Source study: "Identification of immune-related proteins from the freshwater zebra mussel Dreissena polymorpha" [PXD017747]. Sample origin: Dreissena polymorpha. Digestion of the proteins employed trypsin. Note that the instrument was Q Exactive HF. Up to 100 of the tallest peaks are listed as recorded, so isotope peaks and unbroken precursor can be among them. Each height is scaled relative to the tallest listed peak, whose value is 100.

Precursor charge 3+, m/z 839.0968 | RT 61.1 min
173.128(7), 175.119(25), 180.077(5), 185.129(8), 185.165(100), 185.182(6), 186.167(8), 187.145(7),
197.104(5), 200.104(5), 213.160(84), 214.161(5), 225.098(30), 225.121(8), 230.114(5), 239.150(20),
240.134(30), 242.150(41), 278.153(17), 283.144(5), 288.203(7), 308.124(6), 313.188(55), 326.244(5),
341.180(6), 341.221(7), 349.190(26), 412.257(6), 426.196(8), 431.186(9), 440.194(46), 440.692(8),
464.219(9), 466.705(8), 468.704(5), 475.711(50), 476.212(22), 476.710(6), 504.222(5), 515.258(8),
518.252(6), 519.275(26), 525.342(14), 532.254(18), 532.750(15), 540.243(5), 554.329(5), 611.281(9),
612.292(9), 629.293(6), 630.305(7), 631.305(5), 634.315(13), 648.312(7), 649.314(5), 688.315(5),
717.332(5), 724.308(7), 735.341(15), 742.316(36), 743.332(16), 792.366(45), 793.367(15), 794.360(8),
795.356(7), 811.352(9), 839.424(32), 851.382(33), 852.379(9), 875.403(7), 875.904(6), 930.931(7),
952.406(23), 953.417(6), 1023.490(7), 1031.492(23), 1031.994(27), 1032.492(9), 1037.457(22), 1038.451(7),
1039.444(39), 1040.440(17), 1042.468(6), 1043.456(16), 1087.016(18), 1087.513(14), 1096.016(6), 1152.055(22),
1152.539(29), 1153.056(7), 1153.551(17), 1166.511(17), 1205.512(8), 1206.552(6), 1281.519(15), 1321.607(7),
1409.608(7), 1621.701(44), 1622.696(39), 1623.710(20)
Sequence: IVLQAIQKPDKDEWGC(cam)GLDAMK, probability 0.99
PTMs: carbamidomethylation on C16 | Calculated mass: 2514.2611 Da | Error: +3.0 ppm | Explained intensity: 45% | Precursor neutral mass: 2514.269 Da | Stretches of unproven order: I1-V2, I6-Q7, P9-D10, G17-L18, M21-K22
Fragment assignments: {"185.165": "a2", "186.167": "a2 M+1", "213.160": "b2", "214.161": "b2 M+1", "278.153": "y2", "313.188": "internal-LQA", "326.244": "b3", "341.180": "internal-KPD", "341.221": "internal-VLQ", "349.190": "y3", "412.257": "internal-VLQA", "426.196": "y8^2+", "464.219": "y4", "525.342": "b5", "634.315": "y6", "794.360": "y7", "811.352": "y14^2+", "851.382": "y8", "852.379": "y8 M+1", "875.403": "y15^2+", "875.904": "y15^2+ M+1", "930.931": "y16-NH3^2+", "1031.492": "y18^2+", "1031.994": "y18^2+ M+1", "1032.492": "y18^2+ M+2", "1037.457": "y9", "1087.016": "y19-NH3^2+", "1087.513": "y19-NH3^2+ M+1", "1152.055": "y20^2+", "1166.511": "y10", "1281.519": "y11", "1409.608": "y12", "1621.701": "y14", "1622.696": "y14 M+1", "1623.710": "y14 M+2"}